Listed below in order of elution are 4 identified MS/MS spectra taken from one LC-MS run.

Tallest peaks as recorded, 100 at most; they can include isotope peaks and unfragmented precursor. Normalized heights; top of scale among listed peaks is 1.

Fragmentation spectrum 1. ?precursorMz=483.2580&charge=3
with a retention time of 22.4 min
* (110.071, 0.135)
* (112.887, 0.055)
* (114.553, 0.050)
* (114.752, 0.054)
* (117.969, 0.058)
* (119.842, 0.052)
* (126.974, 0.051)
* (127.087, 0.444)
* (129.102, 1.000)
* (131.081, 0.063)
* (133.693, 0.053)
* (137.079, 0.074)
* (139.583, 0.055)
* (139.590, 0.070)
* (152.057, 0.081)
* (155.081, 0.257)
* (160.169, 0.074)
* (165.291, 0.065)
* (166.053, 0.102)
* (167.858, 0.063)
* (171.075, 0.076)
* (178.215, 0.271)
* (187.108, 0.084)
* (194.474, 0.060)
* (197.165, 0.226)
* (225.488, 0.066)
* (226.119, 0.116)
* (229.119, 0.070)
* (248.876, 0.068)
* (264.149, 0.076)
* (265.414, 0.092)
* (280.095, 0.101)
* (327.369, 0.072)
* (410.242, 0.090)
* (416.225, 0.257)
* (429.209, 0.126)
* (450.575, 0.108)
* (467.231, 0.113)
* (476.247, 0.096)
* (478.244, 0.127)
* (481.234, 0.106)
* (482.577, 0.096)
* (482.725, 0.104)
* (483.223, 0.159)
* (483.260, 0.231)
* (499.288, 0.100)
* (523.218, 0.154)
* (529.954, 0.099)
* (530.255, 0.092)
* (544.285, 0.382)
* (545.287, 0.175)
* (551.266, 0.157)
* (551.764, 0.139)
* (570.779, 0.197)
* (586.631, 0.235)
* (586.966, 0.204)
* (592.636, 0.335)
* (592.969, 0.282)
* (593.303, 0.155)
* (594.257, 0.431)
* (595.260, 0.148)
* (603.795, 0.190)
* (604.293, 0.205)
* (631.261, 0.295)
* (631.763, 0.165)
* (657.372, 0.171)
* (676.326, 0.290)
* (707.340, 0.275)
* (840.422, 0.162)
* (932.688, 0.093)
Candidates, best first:
1) KIAADNKLADKNM[Oxidation]: 90%
Molecular formula: C60H106N18O21S | Bonds covered: 7 of 12 | Precursor neutral mass: 1446.752 Da | Stretches of unproven order: K1-I2, A3-D5, N6-K7, D10-K11
Annotated peaks: 166.053 y1; 280.095 y2; 523.218 y4; 594.257 y5; 707.340 y6; 603.795 y11++; 499.288 b5; 530.255 y5-CH4SO; 483.260 precursor+++; 595.260 y5 13C; 604.293 y11++ 13C

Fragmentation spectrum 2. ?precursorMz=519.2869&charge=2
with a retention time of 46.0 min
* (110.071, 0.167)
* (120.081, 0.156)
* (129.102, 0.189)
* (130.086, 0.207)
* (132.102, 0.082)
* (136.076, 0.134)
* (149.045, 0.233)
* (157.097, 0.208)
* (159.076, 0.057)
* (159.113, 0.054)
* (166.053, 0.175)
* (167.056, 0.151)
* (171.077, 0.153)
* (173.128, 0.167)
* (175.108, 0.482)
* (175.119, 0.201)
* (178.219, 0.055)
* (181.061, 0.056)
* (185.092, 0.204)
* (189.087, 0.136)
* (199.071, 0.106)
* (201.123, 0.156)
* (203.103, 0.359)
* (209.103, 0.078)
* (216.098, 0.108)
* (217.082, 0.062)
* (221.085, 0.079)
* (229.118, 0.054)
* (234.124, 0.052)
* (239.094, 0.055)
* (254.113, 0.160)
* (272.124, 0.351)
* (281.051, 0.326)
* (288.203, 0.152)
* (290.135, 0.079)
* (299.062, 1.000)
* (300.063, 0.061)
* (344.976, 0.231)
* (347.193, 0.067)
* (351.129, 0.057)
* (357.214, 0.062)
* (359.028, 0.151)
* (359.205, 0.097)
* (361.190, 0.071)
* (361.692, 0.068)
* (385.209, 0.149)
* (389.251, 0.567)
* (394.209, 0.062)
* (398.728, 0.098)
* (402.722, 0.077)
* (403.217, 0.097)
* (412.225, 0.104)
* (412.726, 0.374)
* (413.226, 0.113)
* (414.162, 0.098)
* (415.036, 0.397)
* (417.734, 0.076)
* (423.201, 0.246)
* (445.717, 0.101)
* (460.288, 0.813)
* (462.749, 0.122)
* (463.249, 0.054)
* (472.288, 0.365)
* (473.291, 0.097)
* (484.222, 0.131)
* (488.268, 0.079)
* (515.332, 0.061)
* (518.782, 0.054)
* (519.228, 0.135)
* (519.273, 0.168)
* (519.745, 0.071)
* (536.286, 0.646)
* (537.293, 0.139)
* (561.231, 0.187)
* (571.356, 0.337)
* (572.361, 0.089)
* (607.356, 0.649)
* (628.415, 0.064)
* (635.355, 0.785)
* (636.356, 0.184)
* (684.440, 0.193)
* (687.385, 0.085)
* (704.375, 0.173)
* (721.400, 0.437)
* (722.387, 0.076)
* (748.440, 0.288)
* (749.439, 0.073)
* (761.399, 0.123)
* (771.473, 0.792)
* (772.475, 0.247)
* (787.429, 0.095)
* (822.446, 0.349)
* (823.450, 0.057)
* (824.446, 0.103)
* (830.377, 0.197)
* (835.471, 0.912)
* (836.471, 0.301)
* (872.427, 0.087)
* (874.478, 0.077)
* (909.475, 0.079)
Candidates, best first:
1) TTSLVLTM[Oxidation]R: 99%
Molecular formula: C43H80N12O15S | Bonds covered: 6 of 8 | Precursor neutral mass: 1036.559 Da | Stretches of unproven order: T7-M8
Annotated peaks: 175.119 y1; 423.201 y3; 536.286 y4; 635.355 y5; 748.440 y6; 835.471 y7; 203.103 b2; 290.135 b3; 403.217 b4; 359.205 y3-CH4SO; 472.288 y4-CH4SO; 571.356 y5-CH4SO; 684.440 y6-CH4SO; 771.473 y7-CH4SO; 185.092 b2-H2O; 272.124 b3-H2O; 385.209 b4-H2O; 175.108 a2; 473.291 y4-CH4SO 13C; 537.293 y4 13C; 572.361 y5-CH4SO 13C; 636.356 y5 13C; 749.439 y6 13C; 772.475 y7-CH4SO 13C; 836.471 y7 13C
Further peaks fit a co-eluting peptide: ESTNFATLR, charge 2, m/z 519.76; its peaks: 217.082 b2; 288.203 y2; 389.251 y3; 460.288 y4; 607.356 y5; 721.400 y6; 822.446 y7; 909.475 y8

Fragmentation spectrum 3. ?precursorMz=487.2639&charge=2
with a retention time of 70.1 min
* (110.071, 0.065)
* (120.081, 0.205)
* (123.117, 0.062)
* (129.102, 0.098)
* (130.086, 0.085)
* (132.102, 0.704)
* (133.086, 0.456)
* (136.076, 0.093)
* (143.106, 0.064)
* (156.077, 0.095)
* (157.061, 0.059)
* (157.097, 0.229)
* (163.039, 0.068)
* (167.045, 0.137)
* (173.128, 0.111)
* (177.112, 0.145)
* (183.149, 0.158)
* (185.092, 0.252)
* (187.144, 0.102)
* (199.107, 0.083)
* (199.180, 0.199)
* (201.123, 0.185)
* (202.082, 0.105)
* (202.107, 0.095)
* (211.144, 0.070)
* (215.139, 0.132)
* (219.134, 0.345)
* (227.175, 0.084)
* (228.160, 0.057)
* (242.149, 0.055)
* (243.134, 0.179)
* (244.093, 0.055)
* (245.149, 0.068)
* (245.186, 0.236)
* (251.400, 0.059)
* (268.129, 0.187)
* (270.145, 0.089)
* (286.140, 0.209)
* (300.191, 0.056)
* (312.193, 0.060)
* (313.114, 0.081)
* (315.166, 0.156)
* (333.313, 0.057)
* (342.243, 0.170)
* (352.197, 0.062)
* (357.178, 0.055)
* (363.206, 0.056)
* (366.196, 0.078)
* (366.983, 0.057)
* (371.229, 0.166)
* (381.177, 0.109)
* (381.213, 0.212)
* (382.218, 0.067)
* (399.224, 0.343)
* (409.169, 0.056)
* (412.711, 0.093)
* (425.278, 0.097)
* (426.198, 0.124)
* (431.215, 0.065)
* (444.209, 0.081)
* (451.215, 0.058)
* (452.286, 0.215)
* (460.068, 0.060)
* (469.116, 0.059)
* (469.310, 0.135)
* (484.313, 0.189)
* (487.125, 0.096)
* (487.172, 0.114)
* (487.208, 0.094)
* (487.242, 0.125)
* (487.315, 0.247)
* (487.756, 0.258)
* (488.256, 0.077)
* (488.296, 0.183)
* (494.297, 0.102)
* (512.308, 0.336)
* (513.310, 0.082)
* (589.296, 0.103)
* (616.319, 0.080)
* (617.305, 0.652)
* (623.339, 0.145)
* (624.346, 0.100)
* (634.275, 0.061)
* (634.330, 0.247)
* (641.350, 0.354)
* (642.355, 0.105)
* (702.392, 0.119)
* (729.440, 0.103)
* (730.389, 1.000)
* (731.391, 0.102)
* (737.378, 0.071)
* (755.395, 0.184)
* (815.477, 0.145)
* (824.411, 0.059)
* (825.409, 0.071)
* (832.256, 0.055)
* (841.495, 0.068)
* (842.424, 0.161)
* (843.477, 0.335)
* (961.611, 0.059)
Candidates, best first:
1) SPTLLENSL: 99%
Molecular formula: C42H72N10O16 | Bonds covered: 7 of 8 | Precursor neutral mass: 972.513 Da | Stretches of unproven order: S1-P2
Annotated peaks: 132.102 y1; 219.134 y2; 185.092 b2; 286.140 b3; 399.224 b4; 512.308 b5; 641.350 b6; 755.395 b7; 842.424 b8; 201.123 y2-H2O; 315.166 y3-H2O; 444.209 y4-H2O; 268.129 b3-H2O; 381.213 b4-H2O; 494.297 b5-H2O; 623.339 b6-H2O; 737.378 b7-H2O; 824.411 b8-H2O; 157.097 a2; 371.229 a4; 484.313 a5; 312.193 int(PTL); 357.178 int(LEN); 425.278 int(PTLL); 382.218 b4-H2O 13C; 513.310 b5 13C; 624.346 b6-H2O 13C; 642.355 b6 13C

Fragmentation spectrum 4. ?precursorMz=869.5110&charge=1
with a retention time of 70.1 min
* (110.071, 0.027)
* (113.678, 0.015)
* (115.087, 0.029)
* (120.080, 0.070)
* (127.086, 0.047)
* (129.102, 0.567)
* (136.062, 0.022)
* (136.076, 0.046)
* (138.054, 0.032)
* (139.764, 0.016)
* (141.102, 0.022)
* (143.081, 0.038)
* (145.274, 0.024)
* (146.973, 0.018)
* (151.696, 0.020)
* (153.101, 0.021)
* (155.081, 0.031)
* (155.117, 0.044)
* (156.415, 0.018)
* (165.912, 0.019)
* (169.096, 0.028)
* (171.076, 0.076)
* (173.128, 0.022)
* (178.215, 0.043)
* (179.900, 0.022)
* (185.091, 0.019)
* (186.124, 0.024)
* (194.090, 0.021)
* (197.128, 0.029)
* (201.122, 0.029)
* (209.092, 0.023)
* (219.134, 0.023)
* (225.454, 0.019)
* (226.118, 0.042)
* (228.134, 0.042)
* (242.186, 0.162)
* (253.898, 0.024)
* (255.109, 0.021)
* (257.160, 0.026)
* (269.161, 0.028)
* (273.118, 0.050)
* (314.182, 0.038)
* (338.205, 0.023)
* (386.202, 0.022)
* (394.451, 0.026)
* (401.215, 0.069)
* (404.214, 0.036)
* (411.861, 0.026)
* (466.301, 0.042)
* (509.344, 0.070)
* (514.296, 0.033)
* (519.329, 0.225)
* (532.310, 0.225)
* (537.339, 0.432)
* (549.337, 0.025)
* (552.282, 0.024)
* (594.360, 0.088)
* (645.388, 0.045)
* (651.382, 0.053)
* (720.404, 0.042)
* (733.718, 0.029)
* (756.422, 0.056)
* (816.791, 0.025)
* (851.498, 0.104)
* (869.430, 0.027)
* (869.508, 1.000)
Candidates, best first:
1) [Gln->pyro-Glu]-QLLKAGGSL: 99%
Molecular formula: C39H68N10O12 | Bonds covered: 6 of 8 | Precursor neutral mass: 868.504 Da | Stretches of unproven order: Q1-L2, S8-L9
Annotated peaks: 219.134 y2; 404.214 y5; 532.310 y6; 645.388 y7; 338.205 b3; 466.301 b4; 537.339 b5; 594.360 b6; 651.382 b7; 201.122 y2-H2O; 386.202 y5-H2O; 514.296 y6-H2O; 519.329 b5-H2O; 720.404 b8-H2O; 197.128 a2; 509.344 a5; 851.498 precursor-H2O; 869.508 precursor; 257.160 int(KAG); 273.118 int(AGGS); 314.182 int(KAGG)

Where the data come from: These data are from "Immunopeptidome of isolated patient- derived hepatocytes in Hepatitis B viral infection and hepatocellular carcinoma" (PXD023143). Sample organism: Homo sapiens. The study maps HLA class I peptides presented by primary hepatocytes isolated from liver tissue of patients with HBV infection and/or hepatocellular carcinoma, to find HBV-derived and tumour-associated antigen peptides for immunotherapy. Hepatocytes from tumour-free and tumour tissues were isolated without perfusion, HLA-I complexes were immunoprecipitated, and the eluted peptides were identified by LC-MS/MS. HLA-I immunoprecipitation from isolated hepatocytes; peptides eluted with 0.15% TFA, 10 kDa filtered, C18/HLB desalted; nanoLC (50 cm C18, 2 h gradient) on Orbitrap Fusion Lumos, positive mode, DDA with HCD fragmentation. The peptides went into the measurement without being digested by a protease. Recorded with HCD fragmentation (instrument: Orbitrap Fusion Lumos).